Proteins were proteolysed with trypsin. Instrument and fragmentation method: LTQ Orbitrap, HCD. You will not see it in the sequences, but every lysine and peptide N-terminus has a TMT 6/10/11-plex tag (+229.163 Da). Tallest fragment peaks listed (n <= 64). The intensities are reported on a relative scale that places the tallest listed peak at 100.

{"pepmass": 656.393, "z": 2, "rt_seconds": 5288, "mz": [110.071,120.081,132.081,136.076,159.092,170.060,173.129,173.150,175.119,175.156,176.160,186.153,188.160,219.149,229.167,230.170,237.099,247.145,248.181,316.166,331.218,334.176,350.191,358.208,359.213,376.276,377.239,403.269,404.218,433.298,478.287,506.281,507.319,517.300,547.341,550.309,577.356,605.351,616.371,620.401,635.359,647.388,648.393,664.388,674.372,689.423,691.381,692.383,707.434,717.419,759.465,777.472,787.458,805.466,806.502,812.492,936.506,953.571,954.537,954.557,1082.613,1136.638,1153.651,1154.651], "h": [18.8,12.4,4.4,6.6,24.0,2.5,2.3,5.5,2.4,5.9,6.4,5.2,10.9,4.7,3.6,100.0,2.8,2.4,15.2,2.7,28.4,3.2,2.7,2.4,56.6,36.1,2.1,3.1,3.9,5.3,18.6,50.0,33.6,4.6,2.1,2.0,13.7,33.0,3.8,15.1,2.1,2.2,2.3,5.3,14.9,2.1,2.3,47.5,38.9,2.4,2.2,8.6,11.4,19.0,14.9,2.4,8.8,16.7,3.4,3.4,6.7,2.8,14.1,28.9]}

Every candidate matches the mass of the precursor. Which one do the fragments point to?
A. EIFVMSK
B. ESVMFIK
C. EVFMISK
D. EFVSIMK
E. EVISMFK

D (EFVSIMK). Matched b and y ions: 4 for A, 4 for B, 6 for C, 12 for D and 4 for E.

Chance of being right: 99%
Fragment annotation:
immonium F	120.081
int. FV-28	219.149
whole tag	230.170
int. FV	247.145
int. FVS-18	316.166
a1	331.218
int. FVS	334.176
b1	359.213
y1	376.276
a2	478.287
b2	506.281
y2	507.319
a3	577.356
b3	605.351
y3	620.401
precursor-18(2+)	647.388
a4	664.388
b4-18	674.372
y4-18	689.423
b4	692.383
y4	707.434
a5	777.472
b5-18	787.458
b5	805.466
y5	806.502
b6	936.506
y6	953.571